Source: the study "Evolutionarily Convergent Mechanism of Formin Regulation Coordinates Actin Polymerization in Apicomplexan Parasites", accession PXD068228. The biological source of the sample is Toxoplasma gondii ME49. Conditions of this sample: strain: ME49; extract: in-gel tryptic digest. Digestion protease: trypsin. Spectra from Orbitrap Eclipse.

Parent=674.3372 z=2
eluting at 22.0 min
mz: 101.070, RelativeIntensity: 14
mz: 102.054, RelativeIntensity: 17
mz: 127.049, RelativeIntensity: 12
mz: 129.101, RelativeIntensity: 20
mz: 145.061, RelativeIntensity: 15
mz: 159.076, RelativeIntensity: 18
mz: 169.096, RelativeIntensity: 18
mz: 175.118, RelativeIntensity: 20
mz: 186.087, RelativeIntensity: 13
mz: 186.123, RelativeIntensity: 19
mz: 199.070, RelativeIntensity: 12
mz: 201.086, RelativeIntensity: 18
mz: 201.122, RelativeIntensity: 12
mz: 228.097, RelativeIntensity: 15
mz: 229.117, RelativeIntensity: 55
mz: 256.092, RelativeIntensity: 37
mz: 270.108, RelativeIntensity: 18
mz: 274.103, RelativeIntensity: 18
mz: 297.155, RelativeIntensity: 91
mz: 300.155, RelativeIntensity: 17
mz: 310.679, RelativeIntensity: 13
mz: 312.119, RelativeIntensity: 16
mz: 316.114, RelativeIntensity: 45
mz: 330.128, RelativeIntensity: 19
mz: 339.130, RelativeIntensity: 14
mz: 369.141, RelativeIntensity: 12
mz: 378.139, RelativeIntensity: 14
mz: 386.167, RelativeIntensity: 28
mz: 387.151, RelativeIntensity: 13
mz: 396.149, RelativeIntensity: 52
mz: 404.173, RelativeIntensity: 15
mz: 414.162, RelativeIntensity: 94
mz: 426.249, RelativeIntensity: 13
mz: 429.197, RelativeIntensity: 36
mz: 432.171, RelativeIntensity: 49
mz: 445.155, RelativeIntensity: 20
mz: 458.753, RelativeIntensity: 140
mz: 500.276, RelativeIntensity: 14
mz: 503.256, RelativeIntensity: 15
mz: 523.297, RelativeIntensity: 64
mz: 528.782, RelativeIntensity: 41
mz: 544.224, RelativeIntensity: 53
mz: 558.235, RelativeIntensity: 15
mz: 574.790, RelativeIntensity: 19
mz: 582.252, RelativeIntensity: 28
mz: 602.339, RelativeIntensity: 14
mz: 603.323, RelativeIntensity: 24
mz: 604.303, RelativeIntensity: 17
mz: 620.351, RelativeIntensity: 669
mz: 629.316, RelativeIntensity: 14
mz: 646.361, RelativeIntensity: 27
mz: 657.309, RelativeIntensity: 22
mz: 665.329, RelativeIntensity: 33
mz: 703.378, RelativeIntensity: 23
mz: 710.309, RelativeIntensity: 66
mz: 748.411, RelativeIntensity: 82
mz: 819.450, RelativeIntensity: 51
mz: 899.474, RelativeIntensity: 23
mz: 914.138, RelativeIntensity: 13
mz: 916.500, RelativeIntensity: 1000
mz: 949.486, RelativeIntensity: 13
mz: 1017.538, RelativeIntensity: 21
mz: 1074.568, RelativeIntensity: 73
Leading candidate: GSEGTPAQPPGPPR
ID confidence: secure, 99%
Modifications: none
Calculated monoisotopic mass: 1346.6579 Da
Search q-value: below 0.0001
Source protein: Uncharacterized protein (TGME49_275990, S8GTN7)
Observed mass: 1346.660 Da
Labelled peaks:
ion	m/z
imm. Q	101.07
imm. E	102.05
b2-H2O	127.05
b2	145.06
internal GT	159.08
internal PA	169.10
y1	175.12
b3-H2O	256.09
b3	274.10
internal PAQ	297.16
b5-H2O	414.16
y4	426.25
b5	432.17
y9²⁺	458.75
y10-H2O²⁺	500.28
y5	523.30
y11-H2O²⁺	528.78
b7-H2O	582.25
y6-NH3	603.32
y6	620.35
precursor-H2O²⁺	665.33
b8-H2O	710.31
y7	748.41
y8	819.45
y9-NH3	899.47
y9	916.50
y10	1017.54
y11	1074.57